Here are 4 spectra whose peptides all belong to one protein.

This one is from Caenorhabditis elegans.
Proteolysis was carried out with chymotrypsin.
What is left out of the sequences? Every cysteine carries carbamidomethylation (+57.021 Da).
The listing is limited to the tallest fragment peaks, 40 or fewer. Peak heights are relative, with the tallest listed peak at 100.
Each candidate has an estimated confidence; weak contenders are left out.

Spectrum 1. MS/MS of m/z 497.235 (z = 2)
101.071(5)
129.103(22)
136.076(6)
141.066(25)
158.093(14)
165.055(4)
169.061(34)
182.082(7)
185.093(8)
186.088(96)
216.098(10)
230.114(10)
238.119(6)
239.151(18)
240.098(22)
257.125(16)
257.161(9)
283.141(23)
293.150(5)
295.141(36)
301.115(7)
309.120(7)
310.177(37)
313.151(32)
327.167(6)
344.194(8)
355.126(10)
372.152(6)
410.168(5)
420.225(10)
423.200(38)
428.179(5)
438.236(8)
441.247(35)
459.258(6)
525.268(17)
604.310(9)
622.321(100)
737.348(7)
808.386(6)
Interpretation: ANADPSQKY 0.99
Annotated peaks:
* 101.071 = imm(Q)
* 136.076 = imm(Y)
* 158.093 = a2
* 169.061 = b2-NH3
* 182.082 = y1
* 185.093 = PS internal
* 186.088 = b2
* 216.098 = SQ internal
* 240.098 = b3-NH3
* 257.125 = b3
* 257.161 = QK internal
* 293.150 = y2-NH3
* 295.141 = PSQ-H2O internal
* 301.115 = NAD internal
* 310.177 = y2
* 313.151 = PSQ internal
* 344.194 = SQK internal
* 355.126 = b4-NH3
* 372.152 = b4
* 420.225 = y3-H2O
* 428.179 = DPSQ internal
* 438.236 = y3
* 441.247 = PSQK internal
* 525.268 = y4
* 604.310 = y5-H2O
* 622.321 = y5
* 737.348 = y6
* 808.386 = y7

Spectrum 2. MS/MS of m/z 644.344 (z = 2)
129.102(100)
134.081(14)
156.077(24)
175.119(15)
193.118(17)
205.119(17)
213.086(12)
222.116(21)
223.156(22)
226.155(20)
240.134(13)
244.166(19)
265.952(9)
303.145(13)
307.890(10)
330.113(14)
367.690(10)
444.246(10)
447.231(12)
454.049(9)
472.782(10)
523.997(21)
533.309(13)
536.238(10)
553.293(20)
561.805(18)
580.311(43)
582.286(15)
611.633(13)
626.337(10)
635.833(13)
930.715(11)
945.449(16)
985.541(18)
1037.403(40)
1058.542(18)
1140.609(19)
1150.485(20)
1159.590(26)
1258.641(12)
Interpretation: KTIAKRDGDHF 0.99
Annotated peaks:
* 303.145 = y2
* 553.293 = b10-NH3++
* 561.805 = b10++
* 635.833 = parent-NH3++
* 945.449 = y8
* 985.541 = b9
* 1058.542 = y9
* 1159.590 = y10

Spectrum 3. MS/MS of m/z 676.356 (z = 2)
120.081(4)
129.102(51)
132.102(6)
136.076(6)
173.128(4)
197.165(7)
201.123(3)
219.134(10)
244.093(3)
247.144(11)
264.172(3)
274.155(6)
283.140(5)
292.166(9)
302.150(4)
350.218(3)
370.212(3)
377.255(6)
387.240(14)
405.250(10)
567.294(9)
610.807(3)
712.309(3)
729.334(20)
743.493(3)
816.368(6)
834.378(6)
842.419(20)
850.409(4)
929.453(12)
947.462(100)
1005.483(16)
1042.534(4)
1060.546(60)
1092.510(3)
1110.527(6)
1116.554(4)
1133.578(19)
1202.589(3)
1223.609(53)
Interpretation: KYLPRLCSDSL 0.98
Annotated peaks:
* 132.102 = y1
* 136.076 = imm(Y)
* 201.123 = y2-H2O
* 219.134 = y2
* 264.172 = a2
* 274.155 = b2-H2O
* 292.166 = b2
* 377.255 = a3
* 387.240 = b3-H2O
* 405.250 = b3
* 567.294 = b9++
* 610.807 = b10++
* 729.334 = PRLCSD internal
* 850.409 = y7
* 929.453 = y8-H2O
* 947.462 = y8
* 1042.534 = y9-H2O
* 1060.546 = y9
* 1116.554 = b9-NH3
* 1133.578 = b9
* 1202.589 = b10-H2O
* 1223.609 = y10

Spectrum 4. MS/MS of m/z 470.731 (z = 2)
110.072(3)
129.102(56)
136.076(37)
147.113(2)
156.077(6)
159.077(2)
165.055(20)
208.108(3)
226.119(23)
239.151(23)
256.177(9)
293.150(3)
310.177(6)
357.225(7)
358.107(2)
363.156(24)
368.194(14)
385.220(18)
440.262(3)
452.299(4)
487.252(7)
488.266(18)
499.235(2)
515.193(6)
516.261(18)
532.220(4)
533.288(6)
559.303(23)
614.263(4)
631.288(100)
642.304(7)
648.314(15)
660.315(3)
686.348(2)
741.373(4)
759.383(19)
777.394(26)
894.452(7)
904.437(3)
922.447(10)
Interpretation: VREMDKY 0.99
Annotated peaks:
* 136.076 = imm(Y)
* 239.151 = b2-NH3
* 256.177 = b2
* 293.150 = y2-NH3
* 310.177 = y2
* 357.225 = a3
* 368.194 = b3-NH3
* 385.220 = b3
* 488.266 = a4
* 499.235 = b4-NH3
* 516.261 = b4
* 532.220 = REMD internal
* 614.263 = b5-NH3
* 631.288 = b5
* 741.373 = b6-H2O
* 759.383 = b6

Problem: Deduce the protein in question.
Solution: Short/branched chain specific acyl-CoA dehydrogenase, mitochondrial (acdh-1, H2KZG6).

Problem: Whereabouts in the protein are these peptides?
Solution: VREMDKY (71-77), KYLPRLCSDSL (152-162), KTIAKRDGDHF (180-190), ANADPSQKY (212-220).

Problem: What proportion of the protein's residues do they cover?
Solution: The coverage comes to 38 of 427 residues, or 9%.